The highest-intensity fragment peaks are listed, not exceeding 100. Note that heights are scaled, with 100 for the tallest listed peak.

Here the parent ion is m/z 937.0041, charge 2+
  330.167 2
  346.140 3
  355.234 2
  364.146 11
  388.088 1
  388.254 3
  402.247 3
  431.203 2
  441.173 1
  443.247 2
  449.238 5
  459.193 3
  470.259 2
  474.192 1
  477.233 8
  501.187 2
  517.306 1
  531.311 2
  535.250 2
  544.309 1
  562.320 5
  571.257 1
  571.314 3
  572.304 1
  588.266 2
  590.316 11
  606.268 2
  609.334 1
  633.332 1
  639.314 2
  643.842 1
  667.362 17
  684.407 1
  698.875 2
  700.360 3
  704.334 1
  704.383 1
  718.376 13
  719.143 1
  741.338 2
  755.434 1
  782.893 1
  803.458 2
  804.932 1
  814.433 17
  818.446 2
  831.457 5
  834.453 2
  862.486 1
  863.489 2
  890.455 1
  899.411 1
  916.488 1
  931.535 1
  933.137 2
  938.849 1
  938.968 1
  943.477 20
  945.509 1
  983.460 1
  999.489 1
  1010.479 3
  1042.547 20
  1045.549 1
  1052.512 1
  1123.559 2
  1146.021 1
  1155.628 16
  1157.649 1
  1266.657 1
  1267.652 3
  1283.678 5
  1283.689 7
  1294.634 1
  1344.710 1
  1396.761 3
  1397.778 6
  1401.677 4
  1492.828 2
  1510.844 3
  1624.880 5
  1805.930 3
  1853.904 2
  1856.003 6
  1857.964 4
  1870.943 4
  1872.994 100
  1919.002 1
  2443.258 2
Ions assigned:
330.167,TDL internal
346.140,b3-H2O
355.234,LLQ internal
364.146,b3
402.247,y3
443.247,TDLL internal
449.238,a4
470.259,DLLQ internal
477.233,b4
562.320,a5
572.304,b5-H2O
590.316,b5
633.332,y10-H2O++
667.362,y5
698.875,y11++
700.360,b6-H2O
718.376,b6
755.434,y12++
814.433,y6
831.457,b7
943.477,y7
1042.547,y8
1155.628,y9
1266.657,y10-NH3
1283.689,y10
1396.761,y11
1492.828,y12-NH3
1624.880,y13
1872.994,p
Ranking:
- FTDLLQLVEFHQLNR 99%
PTMs: none
Molecular formula: C86H133N23O24
Theoretical neutral mass: 1871.9894 Da
Precursor mass error: +2.3 ppm
Matched intensity: 71%
Cleavages seen: 10 of 14
From protein: Growth factor receptor-bound protein 7 (Grb7, Q03160)
Position in protein: 505-519
Taxon: Mus musculus

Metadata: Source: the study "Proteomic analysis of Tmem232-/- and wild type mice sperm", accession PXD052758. The biological material was derived from Mus musculus. Recorded for this sample: material: sperm from caudal epididymis; time: 8 weeks old; multiplexed genotypes: Tmem232 knockout and wild type. Proteolysis was carried out with trypsin. The peptides were measured on timsTOF Pro. Fragments with a clear isotope pattern were recalculated as singly charged ions.